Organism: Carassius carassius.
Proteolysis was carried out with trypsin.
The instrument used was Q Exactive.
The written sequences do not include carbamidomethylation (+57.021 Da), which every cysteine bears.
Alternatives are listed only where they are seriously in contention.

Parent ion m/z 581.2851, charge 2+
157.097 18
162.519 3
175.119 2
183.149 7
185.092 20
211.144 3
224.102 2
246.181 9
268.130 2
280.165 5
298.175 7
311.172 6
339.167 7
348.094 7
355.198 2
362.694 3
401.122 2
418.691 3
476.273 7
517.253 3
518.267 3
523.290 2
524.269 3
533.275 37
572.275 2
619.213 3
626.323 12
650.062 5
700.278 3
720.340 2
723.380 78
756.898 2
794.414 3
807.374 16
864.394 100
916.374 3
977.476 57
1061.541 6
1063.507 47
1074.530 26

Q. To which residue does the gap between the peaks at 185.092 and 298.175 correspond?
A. Observed 113.083, residue mass 113.084, matched to leucine or isoleucine (L/I).

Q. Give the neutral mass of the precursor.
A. That works out to 1160.556 Da: (m/z − 1.00728) × 2.

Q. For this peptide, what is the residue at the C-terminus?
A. Lysine, written K.

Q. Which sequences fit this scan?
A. {"SPLGSEDTEVK": "99%"}

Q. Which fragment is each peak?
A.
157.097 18 a2
162.519 3 ?
175.119 2 ?
183.149 7 int(PL-CO)
185.092 20 b2
211.144 3 int(PL)
224.102 2 ?
246.181 9 y2
268.130 2 ?
280.165 5 b3-H2O
298.175 7 b3
311.172 6 ?
339.167 7 ?
348.094 7 ?
355.198 2 b4
362.694 3 ?
401.122 2 ?
418.691 3 ?
476.273 7 y4
517.253 3 ?
518.267 3 ?
523.290 2 ?
524.269 3 ?
533.275 37 ?
572.275 2 precursor-H2O^2
619.213 3 ?
626.323 12 ?
650.062 5 ?
700.278 3 ?
720.340 2 y6
723.380 78 ?
756.898 2 ?
794.414 3 ?
807.374 16 y7
864.394 100 y8
916.374 3 ?
977.476 57 y9
1061.541 6 ?
1063.507 47 ?
1074.530 26 y10